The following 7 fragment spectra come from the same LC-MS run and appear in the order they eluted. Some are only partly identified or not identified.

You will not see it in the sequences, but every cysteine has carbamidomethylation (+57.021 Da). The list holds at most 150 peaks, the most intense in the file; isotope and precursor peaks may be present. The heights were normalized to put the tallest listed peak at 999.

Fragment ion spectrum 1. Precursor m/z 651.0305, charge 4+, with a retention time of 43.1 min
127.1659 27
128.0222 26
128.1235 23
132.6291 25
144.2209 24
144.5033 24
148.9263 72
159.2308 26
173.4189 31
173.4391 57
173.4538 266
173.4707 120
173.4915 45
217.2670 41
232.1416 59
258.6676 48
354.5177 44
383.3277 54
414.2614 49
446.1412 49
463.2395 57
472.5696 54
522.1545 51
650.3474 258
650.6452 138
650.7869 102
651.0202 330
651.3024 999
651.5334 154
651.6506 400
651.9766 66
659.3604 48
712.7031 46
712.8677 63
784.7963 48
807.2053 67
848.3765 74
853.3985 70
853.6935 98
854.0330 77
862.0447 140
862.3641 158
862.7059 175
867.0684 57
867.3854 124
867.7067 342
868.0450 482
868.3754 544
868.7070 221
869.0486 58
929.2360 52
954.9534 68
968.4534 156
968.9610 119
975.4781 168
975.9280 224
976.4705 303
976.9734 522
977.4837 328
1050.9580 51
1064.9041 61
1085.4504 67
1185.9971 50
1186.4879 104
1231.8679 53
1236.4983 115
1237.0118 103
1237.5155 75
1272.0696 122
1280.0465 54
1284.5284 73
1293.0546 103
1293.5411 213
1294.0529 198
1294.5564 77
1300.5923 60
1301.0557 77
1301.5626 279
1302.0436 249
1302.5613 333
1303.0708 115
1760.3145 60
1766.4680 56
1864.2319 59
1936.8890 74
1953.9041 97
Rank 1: no reliable match

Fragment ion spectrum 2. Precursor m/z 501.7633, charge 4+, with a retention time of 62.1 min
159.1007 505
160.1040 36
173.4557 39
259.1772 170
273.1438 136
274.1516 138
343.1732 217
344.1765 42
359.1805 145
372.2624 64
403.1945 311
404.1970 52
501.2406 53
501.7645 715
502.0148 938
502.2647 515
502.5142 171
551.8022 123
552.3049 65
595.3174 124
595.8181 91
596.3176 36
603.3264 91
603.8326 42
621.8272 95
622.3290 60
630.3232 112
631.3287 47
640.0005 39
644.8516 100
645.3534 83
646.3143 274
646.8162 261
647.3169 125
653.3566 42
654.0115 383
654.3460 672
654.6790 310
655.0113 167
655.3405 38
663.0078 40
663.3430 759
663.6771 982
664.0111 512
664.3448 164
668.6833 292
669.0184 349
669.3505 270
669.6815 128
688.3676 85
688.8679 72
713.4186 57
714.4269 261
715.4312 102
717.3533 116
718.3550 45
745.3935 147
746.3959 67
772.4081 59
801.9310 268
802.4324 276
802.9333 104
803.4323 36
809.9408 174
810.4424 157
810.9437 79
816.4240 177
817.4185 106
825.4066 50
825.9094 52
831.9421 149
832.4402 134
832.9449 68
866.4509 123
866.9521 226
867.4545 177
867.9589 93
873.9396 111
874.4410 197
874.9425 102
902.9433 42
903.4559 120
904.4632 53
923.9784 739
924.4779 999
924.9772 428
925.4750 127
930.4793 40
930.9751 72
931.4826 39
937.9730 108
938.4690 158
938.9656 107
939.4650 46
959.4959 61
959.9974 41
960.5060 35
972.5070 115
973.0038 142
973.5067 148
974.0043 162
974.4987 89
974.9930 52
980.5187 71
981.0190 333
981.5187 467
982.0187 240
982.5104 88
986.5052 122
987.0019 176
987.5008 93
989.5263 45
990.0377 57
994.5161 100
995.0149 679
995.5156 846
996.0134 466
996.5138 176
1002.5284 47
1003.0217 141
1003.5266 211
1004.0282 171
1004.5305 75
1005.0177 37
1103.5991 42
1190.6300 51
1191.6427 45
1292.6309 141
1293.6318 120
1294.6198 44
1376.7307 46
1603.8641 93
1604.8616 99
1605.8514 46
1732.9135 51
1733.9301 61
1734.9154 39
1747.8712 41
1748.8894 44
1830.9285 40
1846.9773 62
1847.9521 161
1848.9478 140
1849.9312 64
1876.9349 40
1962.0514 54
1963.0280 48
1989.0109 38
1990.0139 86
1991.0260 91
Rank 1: QLPSVACRYPVSSIEAAR
Match probability: 0.50
Peaks accounted for:
159.1007,z1+
630.3232,z6+
717.3533,z7+
359.1805,z7++
816.4240,z8+
825.4066,z15++
873.9396,z16++
930.4793,z17++
259.1772,c2+
595.3174,c10++
644.8516,c11++
688.3676,c12++
1846.9773,c17+
923.9784,c17++
501.7645,precursor++++
668.6833,precursor+++
1002.5284,precursor++
160.1040,z1+ iso1
502.0148,precursor++++ iso1
502.2647,precursor++++ iso2
502.5142,precursor++++ iso3
595.8181,c10++ iso1
596.3176,c10++ iso2
631.3287,z6+ iso1
645.3534,c11++ iso1
669.0184,precursor+++ iso1
669.3505,precursor+++ iso2
669.6815,precursor+++ iso3
688.8679,c12++ iso1
718.3550,z7+ iso1
825.9094,z15++ iso1
874.4410,z16++ iso1
874.9425,z16++ iso2
924.4779,c17++ iso1
924.9772,c17++ iso2
925.4750,c17++ iso3
930.9751,z17++ iso1
931.4826,z17++ iso2

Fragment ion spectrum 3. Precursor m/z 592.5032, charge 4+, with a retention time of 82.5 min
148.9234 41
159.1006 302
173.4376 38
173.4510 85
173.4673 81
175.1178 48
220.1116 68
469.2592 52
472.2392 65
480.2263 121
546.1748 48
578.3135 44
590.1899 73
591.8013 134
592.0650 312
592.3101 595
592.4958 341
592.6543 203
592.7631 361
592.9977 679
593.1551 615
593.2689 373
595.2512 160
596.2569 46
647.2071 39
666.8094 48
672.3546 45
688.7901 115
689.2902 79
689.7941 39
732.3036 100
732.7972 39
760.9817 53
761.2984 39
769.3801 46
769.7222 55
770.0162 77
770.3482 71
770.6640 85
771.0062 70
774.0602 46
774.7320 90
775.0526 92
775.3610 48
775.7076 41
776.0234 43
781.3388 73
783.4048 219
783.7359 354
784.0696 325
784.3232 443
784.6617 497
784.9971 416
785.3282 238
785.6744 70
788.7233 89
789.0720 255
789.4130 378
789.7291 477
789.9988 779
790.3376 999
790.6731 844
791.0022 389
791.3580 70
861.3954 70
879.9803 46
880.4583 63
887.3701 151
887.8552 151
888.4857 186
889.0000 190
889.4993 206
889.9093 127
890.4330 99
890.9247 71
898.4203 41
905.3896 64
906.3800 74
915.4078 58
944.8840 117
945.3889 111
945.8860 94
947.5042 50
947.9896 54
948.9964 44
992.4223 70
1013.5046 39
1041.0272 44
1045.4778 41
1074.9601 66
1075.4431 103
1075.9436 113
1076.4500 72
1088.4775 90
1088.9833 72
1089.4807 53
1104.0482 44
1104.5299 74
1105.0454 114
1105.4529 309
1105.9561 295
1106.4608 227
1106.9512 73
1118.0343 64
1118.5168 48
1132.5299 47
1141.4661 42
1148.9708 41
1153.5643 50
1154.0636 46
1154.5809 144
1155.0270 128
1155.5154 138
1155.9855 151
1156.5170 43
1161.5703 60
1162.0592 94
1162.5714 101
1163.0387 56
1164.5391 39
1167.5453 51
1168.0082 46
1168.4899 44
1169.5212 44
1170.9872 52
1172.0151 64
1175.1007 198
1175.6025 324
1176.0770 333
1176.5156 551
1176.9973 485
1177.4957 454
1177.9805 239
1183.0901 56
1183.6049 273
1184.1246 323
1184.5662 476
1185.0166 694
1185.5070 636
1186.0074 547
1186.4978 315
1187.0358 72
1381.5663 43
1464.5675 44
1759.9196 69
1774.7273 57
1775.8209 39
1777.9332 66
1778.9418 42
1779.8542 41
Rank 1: unknown

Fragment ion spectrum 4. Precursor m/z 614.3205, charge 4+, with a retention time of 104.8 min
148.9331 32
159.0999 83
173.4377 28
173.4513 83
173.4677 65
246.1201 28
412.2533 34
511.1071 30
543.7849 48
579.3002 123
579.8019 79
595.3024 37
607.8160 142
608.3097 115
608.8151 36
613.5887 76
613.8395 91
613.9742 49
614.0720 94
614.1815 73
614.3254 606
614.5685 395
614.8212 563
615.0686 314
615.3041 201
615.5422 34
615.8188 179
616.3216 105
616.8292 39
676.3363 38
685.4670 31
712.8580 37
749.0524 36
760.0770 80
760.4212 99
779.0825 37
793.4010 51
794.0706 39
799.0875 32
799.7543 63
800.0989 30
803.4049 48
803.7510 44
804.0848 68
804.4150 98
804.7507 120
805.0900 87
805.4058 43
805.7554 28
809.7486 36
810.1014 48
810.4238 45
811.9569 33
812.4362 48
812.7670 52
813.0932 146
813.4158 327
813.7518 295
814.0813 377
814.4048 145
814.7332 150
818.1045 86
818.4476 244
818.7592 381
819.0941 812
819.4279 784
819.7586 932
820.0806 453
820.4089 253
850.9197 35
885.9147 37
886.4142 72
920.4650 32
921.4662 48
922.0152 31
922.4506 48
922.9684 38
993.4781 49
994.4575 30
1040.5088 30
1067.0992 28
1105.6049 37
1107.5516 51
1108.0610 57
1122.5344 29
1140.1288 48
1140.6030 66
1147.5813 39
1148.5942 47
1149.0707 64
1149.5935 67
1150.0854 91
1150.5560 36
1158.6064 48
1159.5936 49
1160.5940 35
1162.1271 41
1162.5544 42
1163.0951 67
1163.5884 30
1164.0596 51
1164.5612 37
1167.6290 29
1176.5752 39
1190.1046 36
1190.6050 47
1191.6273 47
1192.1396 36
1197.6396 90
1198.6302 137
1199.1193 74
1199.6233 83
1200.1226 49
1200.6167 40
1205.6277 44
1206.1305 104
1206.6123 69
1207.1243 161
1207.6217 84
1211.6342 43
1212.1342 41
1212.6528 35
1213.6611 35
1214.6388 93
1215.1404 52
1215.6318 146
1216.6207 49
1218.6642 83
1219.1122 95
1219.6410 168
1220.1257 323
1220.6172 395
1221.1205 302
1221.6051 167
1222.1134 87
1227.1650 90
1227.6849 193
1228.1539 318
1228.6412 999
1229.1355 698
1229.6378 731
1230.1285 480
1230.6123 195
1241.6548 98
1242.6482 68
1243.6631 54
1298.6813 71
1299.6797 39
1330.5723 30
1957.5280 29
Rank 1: no reliable match

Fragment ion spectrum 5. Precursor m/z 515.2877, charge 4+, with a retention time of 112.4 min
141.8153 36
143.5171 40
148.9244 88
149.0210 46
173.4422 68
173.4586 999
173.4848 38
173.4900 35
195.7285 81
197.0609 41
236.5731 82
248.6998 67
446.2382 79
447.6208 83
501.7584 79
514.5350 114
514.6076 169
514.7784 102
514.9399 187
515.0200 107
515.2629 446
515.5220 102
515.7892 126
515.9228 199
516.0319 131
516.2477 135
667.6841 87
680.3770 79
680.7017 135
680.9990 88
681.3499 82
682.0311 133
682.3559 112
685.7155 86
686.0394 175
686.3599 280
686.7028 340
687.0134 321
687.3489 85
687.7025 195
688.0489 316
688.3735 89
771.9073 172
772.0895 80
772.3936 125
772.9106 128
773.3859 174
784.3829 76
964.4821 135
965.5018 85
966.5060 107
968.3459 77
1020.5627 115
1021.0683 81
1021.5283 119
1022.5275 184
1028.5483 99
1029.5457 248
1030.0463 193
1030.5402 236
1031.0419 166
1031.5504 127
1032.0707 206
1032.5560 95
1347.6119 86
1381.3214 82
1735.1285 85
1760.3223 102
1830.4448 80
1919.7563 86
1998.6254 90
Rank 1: no peptide assigned

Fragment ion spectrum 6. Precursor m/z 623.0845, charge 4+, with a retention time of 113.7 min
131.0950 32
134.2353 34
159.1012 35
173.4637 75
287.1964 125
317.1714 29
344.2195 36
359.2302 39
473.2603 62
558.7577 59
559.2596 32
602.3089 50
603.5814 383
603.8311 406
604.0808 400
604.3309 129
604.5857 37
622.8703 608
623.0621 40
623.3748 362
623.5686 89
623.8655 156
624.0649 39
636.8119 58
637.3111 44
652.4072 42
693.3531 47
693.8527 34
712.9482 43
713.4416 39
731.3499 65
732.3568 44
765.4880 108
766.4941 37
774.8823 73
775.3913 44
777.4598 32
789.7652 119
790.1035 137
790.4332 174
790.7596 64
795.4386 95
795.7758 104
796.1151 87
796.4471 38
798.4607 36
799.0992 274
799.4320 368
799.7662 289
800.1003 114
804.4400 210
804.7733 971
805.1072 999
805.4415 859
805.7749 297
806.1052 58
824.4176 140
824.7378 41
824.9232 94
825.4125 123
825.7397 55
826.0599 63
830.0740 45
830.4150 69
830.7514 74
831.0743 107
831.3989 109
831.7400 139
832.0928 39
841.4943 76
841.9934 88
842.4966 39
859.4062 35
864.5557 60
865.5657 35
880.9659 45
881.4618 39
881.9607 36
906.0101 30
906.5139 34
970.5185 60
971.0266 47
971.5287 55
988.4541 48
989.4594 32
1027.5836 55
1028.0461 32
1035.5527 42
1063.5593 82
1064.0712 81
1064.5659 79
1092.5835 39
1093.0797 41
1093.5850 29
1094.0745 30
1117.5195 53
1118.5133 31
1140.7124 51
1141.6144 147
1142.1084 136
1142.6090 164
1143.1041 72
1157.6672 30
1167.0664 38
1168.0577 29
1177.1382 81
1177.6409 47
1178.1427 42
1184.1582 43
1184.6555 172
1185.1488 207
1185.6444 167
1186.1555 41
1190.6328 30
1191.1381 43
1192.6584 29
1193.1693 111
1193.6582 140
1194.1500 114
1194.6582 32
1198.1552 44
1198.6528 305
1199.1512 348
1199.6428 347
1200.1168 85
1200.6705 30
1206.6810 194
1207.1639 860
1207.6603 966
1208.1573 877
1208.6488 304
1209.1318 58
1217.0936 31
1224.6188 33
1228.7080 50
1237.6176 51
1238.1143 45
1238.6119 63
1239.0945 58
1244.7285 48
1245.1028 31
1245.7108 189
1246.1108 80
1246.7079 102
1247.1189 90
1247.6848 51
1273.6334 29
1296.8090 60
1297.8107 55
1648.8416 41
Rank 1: unassigned

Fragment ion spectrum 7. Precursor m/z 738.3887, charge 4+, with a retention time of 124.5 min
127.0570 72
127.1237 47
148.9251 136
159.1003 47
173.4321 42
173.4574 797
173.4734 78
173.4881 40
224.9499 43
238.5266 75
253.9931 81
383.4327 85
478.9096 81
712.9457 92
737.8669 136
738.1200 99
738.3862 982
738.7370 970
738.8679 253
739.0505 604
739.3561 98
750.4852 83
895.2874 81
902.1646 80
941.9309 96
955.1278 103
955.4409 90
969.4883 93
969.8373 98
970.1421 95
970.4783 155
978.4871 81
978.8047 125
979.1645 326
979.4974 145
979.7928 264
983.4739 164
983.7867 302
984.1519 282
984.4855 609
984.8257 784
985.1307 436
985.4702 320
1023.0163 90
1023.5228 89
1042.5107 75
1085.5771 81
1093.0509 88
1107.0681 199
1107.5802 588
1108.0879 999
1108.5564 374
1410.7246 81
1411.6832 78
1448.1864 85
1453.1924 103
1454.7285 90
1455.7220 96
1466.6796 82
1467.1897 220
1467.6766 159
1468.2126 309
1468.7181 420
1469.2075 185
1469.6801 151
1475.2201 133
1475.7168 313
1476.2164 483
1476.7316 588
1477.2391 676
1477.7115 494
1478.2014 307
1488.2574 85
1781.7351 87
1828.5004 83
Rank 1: not identified

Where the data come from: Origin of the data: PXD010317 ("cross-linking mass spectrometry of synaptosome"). The sample originates from Mus musculus. Synaptosomes/microsomes isolated by sucrose-gradient centrifugation, cross-linked with 1 mM DSSO, reduced, alkylated, Lys-C/trypsin digested, SCX fractionated; C18 reversed-phase LC on Orbitrap with CID-MS2-MS3-ETD-MS2 acquisition. Sample details: run type: fraction series; strain: C57BL/6; material: cerebellum; extract: synaptosome fraction; treatment: DSSO cross-linking; fraction: SCX fraction 18. Protein digestion was performed with trypsin. Spectra were recorded on LTQ Orbitrap Elite using ETD fragmentation.